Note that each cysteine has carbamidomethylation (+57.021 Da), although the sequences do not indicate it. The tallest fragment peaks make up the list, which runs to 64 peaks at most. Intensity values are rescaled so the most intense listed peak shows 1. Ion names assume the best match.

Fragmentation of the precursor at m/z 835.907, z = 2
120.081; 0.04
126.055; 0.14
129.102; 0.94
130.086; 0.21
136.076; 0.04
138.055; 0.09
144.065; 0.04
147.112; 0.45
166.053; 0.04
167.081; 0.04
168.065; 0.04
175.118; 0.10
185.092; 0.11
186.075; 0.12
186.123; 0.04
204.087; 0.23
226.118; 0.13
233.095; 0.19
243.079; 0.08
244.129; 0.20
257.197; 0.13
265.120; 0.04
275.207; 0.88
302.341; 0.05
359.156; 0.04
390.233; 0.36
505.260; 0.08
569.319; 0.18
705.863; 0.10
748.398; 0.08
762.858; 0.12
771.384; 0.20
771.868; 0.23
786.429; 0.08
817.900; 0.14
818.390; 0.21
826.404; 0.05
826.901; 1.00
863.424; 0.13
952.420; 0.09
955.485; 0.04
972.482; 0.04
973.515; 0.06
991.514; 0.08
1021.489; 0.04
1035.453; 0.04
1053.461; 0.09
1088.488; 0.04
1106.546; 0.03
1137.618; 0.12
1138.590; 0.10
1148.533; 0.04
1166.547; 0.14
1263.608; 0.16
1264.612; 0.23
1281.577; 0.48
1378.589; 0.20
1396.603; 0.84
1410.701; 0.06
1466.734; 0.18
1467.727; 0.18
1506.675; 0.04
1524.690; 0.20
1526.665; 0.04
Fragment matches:
m/z 147.112: y1
m/z 275.207: y2
m/z 390.233: y3
m/z 505.260: y4
m/z 1137.618: y9
m/z 569.319: y9^2+
m/z 1410.701: y12
m/z 705.863: y12^2+
m/z 771.384: y13^2+
m/z 952.420: b8
m/z 1053.461: b9
m/z 1166.547: b10
m/z 1281.577: b11
m/z 1396.603: b12
m/z 1524.690: b13
m/z 762.858: b13^2+
m/z 129.102: y1-H2O
m/z 130.086: y1-NH3
m/z 257.197: y2-H2O
m/z 243.079: b2-H2O
m/z 1035.453: b9-H2O
m/z 1148.533: b10-H2O
m/z 1378.589: b12-H2O
m/z 1506.675: b13-H2O
m/z 233.095: a2
m/z 826.901: p-H2O^2+
m/z 244.129: internal DK
m/z 359.156: internal DDK
m/z 136.076: immonium Y
Top candidate: EMGTDYRVTIDDKK
Posterior probability: 0.99
Calculated mass: 1669.7981 Da; Intensity explained: 69%; Backbone bonds with an ion: 9 of 13; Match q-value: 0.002; Measured neutral mass: 1669.799 Da; Order not shown by the fragments: G3-D5, Y6-V8

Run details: The protease here was trypsin.